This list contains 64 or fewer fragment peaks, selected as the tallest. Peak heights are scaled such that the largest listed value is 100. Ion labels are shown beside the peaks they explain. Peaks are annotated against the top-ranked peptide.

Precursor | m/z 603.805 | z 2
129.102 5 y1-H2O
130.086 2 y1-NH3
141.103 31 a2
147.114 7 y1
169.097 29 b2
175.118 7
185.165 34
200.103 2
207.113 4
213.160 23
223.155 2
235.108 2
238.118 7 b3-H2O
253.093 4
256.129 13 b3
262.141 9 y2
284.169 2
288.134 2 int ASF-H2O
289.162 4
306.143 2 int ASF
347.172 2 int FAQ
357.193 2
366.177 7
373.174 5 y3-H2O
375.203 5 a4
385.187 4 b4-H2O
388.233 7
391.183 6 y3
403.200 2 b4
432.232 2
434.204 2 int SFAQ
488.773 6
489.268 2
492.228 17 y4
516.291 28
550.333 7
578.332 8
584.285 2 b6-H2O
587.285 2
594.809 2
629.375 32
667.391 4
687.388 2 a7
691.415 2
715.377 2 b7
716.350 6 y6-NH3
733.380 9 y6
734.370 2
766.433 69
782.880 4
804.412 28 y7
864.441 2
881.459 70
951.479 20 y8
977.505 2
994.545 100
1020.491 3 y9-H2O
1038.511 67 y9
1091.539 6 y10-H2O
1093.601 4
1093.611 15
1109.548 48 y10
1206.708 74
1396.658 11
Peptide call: PASFAQLTEDK
Confidence: confident
Not ruled out: none in contention
Elemental formula: C53H83N13O19
Monoisotopic mass: 1205.5928 Da
Explained intensity: 38%
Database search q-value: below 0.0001
Protein match: Riboflavin transporter (LOC113497811, A0A7E5VZ21)
Protein's organism: Trichoplusia ni
Precursor neutral mass: 1205.595 Da

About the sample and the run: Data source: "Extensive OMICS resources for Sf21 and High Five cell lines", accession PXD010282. Species in the dataset: Spodoptera frugiperda and Trichoplusia ni. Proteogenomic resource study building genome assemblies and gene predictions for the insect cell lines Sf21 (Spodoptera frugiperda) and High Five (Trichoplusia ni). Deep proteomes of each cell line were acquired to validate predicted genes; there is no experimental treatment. Experimental condition: strain: High Five; material: cells; extract: tryptic peptides, high pH reversed-phase prefractionated; method: MaxQuant Andromeda peak list, HCD FTMS. Peptides were generated by digestion with trypsin. Charge deconvolution was applied to those fragments whose charge was readable.